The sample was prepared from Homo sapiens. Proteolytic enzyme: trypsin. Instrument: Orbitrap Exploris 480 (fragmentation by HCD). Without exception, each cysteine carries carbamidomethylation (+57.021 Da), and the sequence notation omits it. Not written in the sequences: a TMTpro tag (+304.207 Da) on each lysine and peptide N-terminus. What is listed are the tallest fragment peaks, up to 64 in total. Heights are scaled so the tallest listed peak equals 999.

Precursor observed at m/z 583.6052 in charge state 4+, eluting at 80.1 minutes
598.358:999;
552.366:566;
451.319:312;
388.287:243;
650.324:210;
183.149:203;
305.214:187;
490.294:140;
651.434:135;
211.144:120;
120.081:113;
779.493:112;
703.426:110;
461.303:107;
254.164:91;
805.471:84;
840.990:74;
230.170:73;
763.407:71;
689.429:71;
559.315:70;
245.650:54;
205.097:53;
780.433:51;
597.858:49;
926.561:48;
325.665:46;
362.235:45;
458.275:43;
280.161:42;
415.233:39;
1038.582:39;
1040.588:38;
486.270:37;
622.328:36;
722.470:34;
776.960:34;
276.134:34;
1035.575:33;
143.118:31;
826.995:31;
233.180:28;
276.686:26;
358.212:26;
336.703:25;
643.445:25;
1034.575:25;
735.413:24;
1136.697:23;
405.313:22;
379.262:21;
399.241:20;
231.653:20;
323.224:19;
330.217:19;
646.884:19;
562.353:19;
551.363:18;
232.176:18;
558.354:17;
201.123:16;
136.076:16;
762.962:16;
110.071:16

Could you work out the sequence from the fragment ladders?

Converting the precursor at m/z 583.6052 (4+) to neutral mass gives 2330.392 Da.

y series, reading in from the C-terminus, initial value water plus a proton (19.018):
y1 451.319: +432.301 = K(+304.21)
y2 552.366: +101.047 = T
y3 651.434: +99.068 = V
y4 722.470: +71.036 = A
y5 779.493: +57.023 = G
y6 926.561: +147.068 = F
y8 1136.697: +210.136 = a gap (could be L/I + P, in either order)
The gap from the last y ion to the whole peptide (MH+) is 1194.70, which corresponds to an open gap

b series from the N-terminal end, starting value H+ (1.007):
b1 362.235: +361.228 = G with the terminal +304.21
b2 490.294: +128.059 = Q
b3 650.324: +160.030 = C(+57.02)
b4 763.407: +113.083 = L/I

b 763.407 plus y 1136.697 differs from the neutral mass plus two protons by 432.30 = K(+304.21)

That gives GQCLK[210.136]FGAVTK; these steps do not settle the rest. L = Leu or Ile.

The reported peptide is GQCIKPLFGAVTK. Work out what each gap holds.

The gap of 210.136 is PL, calculated 210.137.
Its calculated mass is 2330.397 Da, and the precursor gives 2330.392.

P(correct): 99%
Assigned peaks: {"F immonium": 120.08, "int. PL-CO": 183.15, "int. VT": 201.12, "int. FG": 205.10, "int. PL": 211.14, "int. FGA": 276.13, "y2²⁺": 276.69, "intact tag": 305.21, "int. PLF": 358.21, "b1": 362.24, "int. PLFG": 415.23, "y1": 451.32, "int. PLFGA": 486.27, "b2": 490.29, "y2": 552.37, "b5²⁺": 598.36, "a3": 622.33, "int. IKP": 643.45, "b6²⁺": 646.88, "b3": 650.32, "y3": 651.43, "b7²⁺": 703.43, "y4": 722.47, "a4": 735.41, "b4": 763.41, "b8²⁺": 776.96, "y5": 779.49, "b9²⁺": 805.47, "b10²⁺": 840.99, "y6": 926.56, "y8": 1136.70}